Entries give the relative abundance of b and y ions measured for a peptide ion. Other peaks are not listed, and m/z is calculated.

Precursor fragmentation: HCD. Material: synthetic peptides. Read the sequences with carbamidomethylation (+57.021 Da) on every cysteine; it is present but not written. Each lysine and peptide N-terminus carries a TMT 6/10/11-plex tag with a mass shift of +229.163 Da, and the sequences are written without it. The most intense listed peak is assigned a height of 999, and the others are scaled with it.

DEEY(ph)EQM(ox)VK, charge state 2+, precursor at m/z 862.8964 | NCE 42
345.197: 999 <b1> | 376.276: 869 <y1> | 474.240: 470 <b2> |
475.344: 360 <y2> | 603.282: 549 <b3> | 622.380: 20 <y3> |
750.438: 10 <y4> | 846.312: 220 <b4> | 975.355: 260 <b5> |
1103.413: 190 <b6> | 1250.449: 10 <b7>

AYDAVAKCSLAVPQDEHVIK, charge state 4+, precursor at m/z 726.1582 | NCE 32
363.247: 307 <y4++> | 376.276: 307 <y1> | 427.768: 230 <y5++> |
489.360: 999 <y2> | 588.428: 538 <y3> | 589.353: 77 <b7++> |
597.838: 461 <y8++> | 712.884: 77 <b9++> | 769.426: 154 <b10++> |
772.068: 384 <b17+++> | 804.945: 384 <b11++> | 805.091: 154 <b18+++> |
854.479: 768 <b12++> | 1024.548: 154 <b15++> | 1089.069: 154 <b16++>

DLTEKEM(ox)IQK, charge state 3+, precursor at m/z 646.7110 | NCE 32
345.197: 733 <b1> | 376.276: 533 <y1> | 458.281: 266 <b2> |
504.334: 733 <y2> | 523.318: 333 <b5++> | 559.329: 266 <b3> |
587.840: 999 <b6++> | 617.418: 400 <y3> | 661.357: 533 <b7++> |
688.371: 400 <b4> | 717.899: 333 <b8++> | 740.926: 200 <y8++> |
764.454: 200 <y4> | 781.929: 333 <b9++> | 797.468: 466 <y9++> |
893.496: 200 <y5>

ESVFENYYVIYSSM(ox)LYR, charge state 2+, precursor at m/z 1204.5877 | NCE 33
175.119: 370 <y1> | 338.182: 110 <y2> | 359.213: 819 <b1> |
446.245: 809 <b2> | 451.266: 110 <y3> | 545.313: 999 <b3> |
692.382: 609 <b4> | 772.366: 160 <y6> | 821.424: 669 <b5> |
935.467: 659 <b6> | 1048.513: 160 <y8> | 1098.531: 500 <b7> |
1147.582: 150 <y9> | 1261.594: 360 <b8> | 1310.645: 100 <y10> |
1360.662: 360 <b9> | 1473.746: 250 <b10> | 1587.751: 50 <y12> |
1636.810: 60 <b11>

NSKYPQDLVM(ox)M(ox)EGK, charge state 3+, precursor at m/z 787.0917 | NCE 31
376.276: 45 <y1> | 428.709: 45 <y5++> | 433.297: 182 <y2> |
476.287: 227 <b4++> | 562.340: 136 <y3> | 588.843: 91 <b6++> |
646.356: 999 <b7++> | 702.898: 500 <b8++> | 704.854: 45 <y10++> |
709.375: 136 <y4> | 752.432: 590 <b9++> | 825.950: 136 <b10++> |
856.411: 136 <y5> | 951.566: 91 <b4> | 1068.563: 91 <y7> |
1291.705: 45 <b7> | 1503.857: 45 <b9>